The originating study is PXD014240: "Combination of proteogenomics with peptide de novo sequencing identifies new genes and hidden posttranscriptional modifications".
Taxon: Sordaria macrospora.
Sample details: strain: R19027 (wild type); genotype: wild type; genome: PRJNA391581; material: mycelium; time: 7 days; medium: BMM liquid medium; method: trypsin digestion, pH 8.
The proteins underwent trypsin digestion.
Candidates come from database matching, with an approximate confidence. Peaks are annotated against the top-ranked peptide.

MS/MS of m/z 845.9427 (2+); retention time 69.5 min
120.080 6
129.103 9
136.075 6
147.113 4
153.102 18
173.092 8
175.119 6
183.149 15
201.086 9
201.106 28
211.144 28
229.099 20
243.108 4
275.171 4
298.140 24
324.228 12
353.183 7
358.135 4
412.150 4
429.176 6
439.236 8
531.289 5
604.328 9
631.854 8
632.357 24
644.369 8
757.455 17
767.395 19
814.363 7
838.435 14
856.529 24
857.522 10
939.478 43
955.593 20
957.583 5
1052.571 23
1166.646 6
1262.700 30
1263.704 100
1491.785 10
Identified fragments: y_1 +K 147.11 | y_2 +Q 275.17 | y_5 +SEI 604.33 | y_6 +Y 767.40 | y_7 +A 838.44 | y_8 +T 939.48 | y_9 +I 1052.57 | y_11 +PL 1262.70 | y_11++ 631.85 | b_2 +AE 201.09 | b_3 +P 298.14 | b_4 +M 429.18 | y_1-H2O 129.10 | a_2 173.09 | int. PLI 324.23 | int. PMPL 439.24 | Imm-Y 136.08
Leading candidate: AEPMPLITAYSEIQK, probability 99%
Modifications: none; Elemental formula: C76H123N17O24S; Precursor mass error: +3.6 ppm; Explained intensity: 39%; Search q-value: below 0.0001; From protein: DJ-1/PfpI domain-containing protein (SMACR_00892, A0A8S8ZPG9); Protein's organism: Sordaria macrospora; Precursor neutral mass: 1689.871 Da; Residues whose order the peaks leave open: A1-E2, P5-L6, S11-I13